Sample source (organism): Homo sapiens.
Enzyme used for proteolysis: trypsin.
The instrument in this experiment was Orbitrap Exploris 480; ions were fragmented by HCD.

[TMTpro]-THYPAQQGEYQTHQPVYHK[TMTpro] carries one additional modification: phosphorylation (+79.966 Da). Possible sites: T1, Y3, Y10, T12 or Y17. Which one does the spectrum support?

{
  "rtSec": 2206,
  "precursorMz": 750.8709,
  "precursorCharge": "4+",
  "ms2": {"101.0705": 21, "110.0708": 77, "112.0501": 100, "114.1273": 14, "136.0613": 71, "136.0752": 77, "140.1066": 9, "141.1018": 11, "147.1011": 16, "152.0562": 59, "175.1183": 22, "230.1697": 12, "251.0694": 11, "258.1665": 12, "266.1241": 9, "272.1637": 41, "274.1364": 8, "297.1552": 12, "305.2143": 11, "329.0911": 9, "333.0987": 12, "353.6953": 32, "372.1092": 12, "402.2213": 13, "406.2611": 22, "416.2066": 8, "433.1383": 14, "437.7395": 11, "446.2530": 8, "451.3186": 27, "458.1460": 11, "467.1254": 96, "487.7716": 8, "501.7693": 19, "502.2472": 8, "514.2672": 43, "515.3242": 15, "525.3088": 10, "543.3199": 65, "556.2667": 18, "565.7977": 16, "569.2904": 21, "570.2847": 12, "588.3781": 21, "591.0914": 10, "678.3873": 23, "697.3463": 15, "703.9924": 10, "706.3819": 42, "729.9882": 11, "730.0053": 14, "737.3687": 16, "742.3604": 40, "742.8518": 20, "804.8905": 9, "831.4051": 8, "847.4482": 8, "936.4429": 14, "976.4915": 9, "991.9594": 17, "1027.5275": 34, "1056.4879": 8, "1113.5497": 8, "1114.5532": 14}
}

Ion(s) y5^2 at 514.2672, y3 at 831.4051 and y5 at 1027.5275: match for Y17, no match for T12. The observation of y5^2 at 514.2672, y8^2 at 697.3463 and y5 at 1027.5275 is consistent with Y17 and inconsistent with Y10. Putting the modification on Y17 matches y5^2 at 514.2672, b3 at 706.3819 and y5 at 1027.5275; putting it on Y3 does not. The site of modification is Y17; the peptide is [TMTpro]-THYPAQQGEYQTHQPVY[Phospho]HK[TMTpro].

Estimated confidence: firm, 99%
What each peak is:
m/z 451.3186: y1
m/z 588.3781: y2
m/z 831.4051: y3
m/z 416.2066: y3^2
m/z 1027.5275: y5
m/z 514.2672: y5^2
m/z 697.3463: y8^2
m/z 406.2611: b1
m/z 543.3199: b2
m/z 272.1637: b2^2
m/z 706.3819: b3
m/z 353.6953: b3^2
m/z 402.2213: b4^2
m/z 437.7395: b5^2
m/z 501.7693: b6^2
m/z 565.7977: b7^2
m/z 525.3088: b2-18
m/z 515.3242: a2
m/z 678.3873: a3
m/z 266.1241: internal-HQ
m/z 297.1552: internal-PAQ
m/z 101.0705: imm(Q)
m/z 110.0708: imm(H)
m/z 136.0752: imm(Y)
m/z 305.2143: whole tag